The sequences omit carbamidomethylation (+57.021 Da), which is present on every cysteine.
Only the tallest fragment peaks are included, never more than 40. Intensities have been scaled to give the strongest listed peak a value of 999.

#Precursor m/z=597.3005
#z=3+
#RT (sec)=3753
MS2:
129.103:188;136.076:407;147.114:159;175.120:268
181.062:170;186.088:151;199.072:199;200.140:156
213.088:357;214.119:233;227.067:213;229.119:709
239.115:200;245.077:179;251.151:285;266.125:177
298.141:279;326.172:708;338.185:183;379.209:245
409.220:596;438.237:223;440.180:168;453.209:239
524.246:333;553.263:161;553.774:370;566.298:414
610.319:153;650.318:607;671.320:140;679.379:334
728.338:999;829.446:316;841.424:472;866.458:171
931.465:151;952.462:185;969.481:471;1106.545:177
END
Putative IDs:
1) EDVNLLHQIGFDAYR - very high, 99%
Mods: none; Chemical formula: C80H120N22O25; Mass error: +0.1 ppm; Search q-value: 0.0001; Order taken from the database: E1-D2, V3-L5
Peak assignments: 136.08 = Y immonium | 175.12 = y1 | 214.12 = internal-VN | 227.07 = b2-H2O | 245.08 = b2 | 251.15 = internal-LH | 266.13 = internal-HQ | 338.19 = y2 | 379.21 = internal-LHQ | 409.22 = y3 | 440.18 = b4-H2O | 524.25 = y4 | 553.26 = b5-H2O | 553.77 = y9++ | 610.32 = y10++ | 671.32 = y5 | 728.34 = y6 | 841.42 = y7 | 931.47 = b8-H2O | 952.46 = y8-NH3 | 969.48 = y8 | 1106.55 = y9

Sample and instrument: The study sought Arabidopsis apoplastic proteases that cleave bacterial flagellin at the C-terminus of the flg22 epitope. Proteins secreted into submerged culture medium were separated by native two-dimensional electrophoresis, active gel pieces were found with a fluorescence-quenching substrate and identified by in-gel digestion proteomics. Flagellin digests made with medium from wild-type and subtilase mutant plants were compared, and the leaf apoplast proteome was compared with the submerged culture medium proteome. The proteins underwent trypsin digestion. The mass spectrometer used was Q Exactive, with HCD as the fragmentation method.